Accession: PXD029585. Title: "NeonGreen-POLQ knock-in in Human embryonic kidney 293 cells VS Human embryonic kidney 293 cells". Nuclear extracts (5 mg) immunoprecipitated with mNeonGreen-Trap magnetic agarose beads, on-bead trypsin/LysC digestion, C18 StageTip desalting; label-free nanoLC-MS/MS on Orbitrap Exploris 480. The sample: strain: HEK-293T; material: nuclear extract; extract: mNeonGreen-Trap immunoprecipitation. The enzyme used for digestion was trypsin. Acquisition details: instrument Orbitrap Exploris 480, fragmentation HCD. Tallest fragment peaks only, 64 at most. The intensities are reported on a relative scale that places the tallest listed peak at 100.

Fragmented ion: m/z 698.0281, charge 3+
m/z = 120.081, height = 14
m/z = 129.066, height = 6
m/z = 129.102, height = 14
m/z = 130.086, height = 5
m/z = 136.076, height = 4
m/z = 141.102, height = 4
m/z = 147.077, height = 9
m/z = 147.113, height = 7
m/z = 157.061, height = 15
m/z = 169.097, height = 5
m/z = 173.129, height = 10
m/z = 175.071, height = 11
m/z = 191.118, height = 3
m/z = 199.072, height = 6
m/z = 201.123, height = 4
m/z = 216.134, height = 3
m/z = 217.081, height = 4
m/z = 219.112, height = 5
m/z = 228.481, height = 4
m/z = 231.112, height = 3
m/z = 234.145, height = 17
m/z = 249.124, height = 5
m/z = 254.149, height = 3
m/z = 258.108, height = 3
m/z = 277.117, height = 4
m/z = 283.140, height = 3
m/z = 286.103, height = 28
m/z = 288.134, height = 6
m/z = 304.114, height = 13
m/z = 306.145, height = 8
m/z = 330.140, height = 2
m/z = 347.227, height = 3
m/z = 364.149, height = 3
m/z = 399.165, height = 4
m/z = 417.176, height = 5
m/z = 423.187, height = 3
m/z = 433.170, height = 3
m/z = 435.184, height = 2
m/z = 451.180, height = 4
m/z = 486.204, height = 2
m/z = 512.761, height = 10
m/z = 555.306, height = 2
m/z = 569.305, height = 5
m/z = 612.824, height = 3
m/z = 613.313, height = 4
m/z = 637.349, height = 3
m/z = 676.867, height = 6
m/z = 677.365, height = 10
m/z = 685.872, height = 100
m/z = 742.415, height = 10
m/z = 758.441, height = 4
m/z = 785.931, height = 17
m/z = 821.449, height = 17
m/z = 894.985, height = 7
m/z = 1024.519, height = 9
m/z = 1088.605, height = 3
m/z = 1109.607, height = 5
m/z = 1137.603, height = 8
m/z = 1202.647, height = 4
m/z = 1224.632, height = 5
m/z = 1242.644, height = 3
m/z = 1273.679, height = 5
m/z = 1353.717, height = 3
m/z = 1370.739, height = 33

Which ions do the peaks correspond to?
147.11 is y1 | 234.15 is y2 | 347.23 is y3 | 758.44 is y7 | 1088.61 is y10 | 1202.65 is y11 | 1273.68 is y12 | 637.35 is y12^2+ | 1370.74 is y13 | 685.87 is y13^2+ | 742.42 is y14^2+ | 785.93 is y15^2+ | 821.45 is y16^2+ | 894.99 is y17^2+ | 175.07 is b2 | 304.11 is b3 | 451.18 is b4 | 129.10 is y1-18 | 130.09 is y1-17 | 216.13 is y2-18 | 1353.72 is y13-17 | 676.87 is y13-18^2+ | 677.37 is y13-17^2+ | 157.06 is b2-18 | 286.10 is b3-18 | 433.17 is b4-18 | 147.08 is a2 | 423.19 is a4 | 141.10 is int(PA-28) | 169.10 is int(PA) | 173.13 is int(SI-28) | 191.12 is int(FA-28) | 199.07 is int(SE-18) | 201.12 is int(SI) | 217.08 is int(SE) | 219.11 is int(FA) | 249.12 is int(EF-28) | 277.12 is int(EF) | 283.14 is int(PAN) | 288.13 is int(FAS-18) | 306.15 is int(FAS) | 364.15 is int(SEF) | 435.18 is int(SEFA) | 120.08 is imm F

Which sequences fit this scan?
* SSEFASIPANSSRPLSNISK	very high, 99%

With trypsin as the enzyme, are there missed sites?
Zero missed sites.

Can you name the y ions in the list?
y1, y2, y3, y7, y10, y11, y12, y13, y14, y15, y16 and y17.